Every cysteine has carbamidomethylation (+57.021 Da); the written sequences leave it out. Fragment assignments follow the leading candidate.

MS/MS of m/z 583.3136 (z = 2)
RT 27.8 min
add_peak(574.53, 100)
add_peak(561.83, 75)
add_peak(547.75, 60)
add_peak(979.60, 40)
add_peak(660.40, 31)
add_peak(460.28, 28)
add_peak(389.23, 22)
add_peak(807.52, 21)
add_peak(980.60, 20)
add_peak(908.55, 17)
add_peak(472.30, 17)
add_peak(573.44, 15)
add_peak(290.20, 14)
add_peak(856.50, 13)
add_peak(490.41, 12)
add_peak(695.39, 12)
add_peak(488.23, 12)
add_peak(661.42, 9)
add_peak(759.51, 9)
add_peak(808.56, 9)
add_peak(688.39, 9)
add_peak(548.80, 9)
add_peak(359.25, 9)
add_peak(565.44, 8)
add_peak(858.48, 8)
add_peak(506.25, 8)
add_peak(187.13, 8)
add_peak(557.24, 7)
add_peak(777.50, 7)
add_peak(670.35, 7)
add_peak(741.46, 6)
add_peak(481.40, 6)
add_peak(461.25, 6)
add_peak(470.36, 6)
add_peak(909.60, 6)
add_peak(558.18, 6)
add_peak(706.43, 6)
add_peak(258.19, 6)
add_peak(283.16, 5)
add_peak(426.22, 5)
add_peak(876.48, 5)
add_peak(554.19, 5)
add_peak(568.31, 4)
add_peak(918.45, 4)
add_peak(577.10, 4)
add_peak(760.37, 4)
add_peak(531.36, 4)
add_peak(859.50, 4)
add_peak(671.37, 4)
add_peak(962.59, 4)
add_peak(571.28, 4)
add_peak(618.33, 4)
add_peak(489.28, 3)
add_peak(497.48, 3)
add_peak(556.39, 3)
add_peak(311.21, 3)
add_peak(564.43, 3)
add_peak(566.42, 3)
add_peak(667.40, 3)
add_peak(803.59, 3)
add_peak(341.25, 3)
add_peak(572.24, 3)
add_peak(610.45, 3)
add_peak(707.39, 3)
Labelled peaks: 290.20 [y2] | 389.23 [y3] | 460.28 [y4] | 573.44 [y5] | 660.40 [y6] | 807.52 [y7] | 908.55 [y8] | 979.60 [y9] | 490.41 [y9++] | 187.13 [b2] | 258.19 [b3] | 359.25 [b4] | 506.25 [b5] | 706.43 [b7] | 777.50 [b8] | 876.48 [b9] | 556.39 [y5-NH3] | 962.59 [y9-NH3] | 341.25 [b4-H2O] | 488.23 [b5-H2O] | 688.39 [b7-H2O] | 759.51 [b8-H2O] | 858.48 [b9-H2O] | 574.53 [precursor-H2O++] | 461.25 [y4 isotope] | 489.28 [b5-H2O isotope] | 661.42 [y6 isotope] | 707.39 [b7 isotope] | 760.37 [b8-H2O isotope] | 808.56 [y7 isotope] | 859.50 [b9-H2O isotope] | 909.60 [y8 isotope] | 980.60 [y9 isotope]
Suggested sequence: SVATFSLAVDR
Certainty: very strong, 99%
PTMs: none | Monoisotopic mass: 1164.6139 Da | Backbone bonds with an ion: 8 of 10 | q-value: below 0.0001 | Precursor neutral mass: 1164.613 Da | Order not shown by the fragments: S1-V2, D10-R11

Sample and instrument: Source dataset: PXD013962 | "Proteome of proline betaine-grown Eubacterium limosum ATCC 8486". The sample derives from Eubacterium limosum. Proteins were subjected to digestion with trypsin. Acquisition was done on Orbitrap Fusion. The fragment scans are low resolution (about ±0.5 m/z).